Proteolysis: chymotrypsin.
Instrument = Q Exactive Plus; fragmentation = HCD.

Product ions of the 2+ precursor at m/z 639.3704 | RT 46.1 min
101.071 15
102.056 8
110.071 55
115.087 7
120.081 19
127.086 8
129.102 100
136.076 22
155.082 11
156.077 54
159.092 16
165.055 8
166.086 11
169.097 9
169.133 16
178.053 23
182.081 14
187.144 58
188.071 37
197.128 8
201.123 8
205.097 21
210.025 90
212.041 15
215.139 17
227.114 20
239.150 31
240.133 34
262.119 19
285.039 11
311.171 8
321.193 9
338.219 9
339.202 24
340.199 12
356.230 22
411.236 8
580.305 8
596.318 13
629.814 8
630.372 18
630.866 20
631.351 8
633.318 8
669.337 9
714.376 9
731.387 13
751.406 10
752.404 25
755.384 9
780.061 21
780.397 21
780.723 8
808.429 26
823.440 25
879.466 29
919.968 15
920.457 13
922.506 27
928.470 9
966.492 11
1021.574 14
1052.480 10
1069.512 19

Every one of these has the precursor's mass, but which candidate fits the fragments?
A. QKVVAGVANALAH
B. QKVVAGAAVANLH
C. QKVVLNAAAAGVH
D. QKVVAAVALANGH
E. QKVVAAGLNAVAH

A, QKVVAGVANALAH. Matched b and y ions: 10 for A, 6 for B, 6 for C, 6 for D and 7 for E.

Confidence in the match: 0.99
Fragment annotation:
imm(H) 110.071
y1 156.077
b2-NH3 240.133
b2-H2O 239.150
y10 922.506
y9 823.440
y8 752.404
b3-NH3 339.202
b3 356.230
y2 227.114
precursor-H2O 2+ 630.372
a1 101.071
y11 1021.574
y6 596.318
y3 340.199
b3-H2O 338.219
y4 411.236